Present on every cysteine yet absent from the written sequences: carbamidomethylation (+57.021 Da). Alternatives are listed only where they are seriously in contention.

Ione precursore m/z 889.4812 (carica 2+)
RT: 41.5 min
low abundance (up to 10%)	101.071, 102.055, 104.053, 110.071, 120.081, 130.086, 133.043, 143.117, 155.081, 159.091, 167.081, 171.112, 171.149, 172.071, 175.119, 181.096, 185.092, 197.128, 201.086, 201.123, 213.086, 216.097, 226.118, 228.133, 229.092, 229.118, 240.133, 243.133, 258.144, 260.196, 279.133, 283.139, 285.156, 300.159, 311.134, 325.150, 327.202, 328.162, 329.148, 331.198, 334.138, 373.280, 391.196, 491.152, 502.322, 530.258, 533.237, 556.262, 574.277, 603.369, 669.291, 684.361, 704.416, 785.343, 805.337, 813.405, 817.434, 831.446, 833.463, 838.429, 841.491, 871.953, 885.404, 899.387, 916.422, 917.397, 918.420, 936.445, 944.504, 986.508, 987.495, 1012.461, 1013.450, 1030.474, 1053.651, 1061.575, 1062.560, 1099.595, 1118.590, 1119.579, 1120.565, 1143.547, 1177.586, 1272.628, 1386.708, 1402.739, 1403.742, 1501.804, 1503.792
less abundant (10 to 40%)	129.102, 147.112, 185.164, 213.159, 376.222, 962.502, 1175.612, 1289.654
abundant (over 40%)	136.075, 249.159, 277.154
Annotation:
ion	m/z
E immonium	102.055
y(1)-H2O	129.102
y(1)-NH3	130.086
Y immonium	136.075
y(1)	147.112
internal NG	172.071
internal IV-CO	185.164
internal VE-CO	201.123
internal IV	213.159
internal IN	228.133
internal NGG	229.092
internal VE	229.118
internal EL	243.133
a(2)	249.159
y(2)	260.196
b(2)	277.154
internal ING	285.156
internal VIN	327.202
internal NGGV	328.162
y(3)	373.280
b(3)	376.222
y(4)	502.322
y(5)	603.369
y(6)	704.416
y(7)	833.463
y(8)	962.502
y(9)	1061.575
y(10)	1118.590
y(12)-NH3	1272.628
y(12)	1289.654
y(13)	1402.739
y(13) isotope	1403.742
y(14)	1501.804
Putative peptide: YIVINGGVEETTELLK, high, 99%
Monoisotopic mass: 1776.9509 Da
Precursor error: -1.7 ppm
Intensity explained: 67%
Organism: Homo sapiens

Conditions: Taxon: Homo sapiens. Sample details: run type: fraction series; strain: MHCC97H; material: cells; health: hepatocellular carcinoma; method: Q Exactive, data-dependent LC-MS/MS. The fragments were produced by HCD.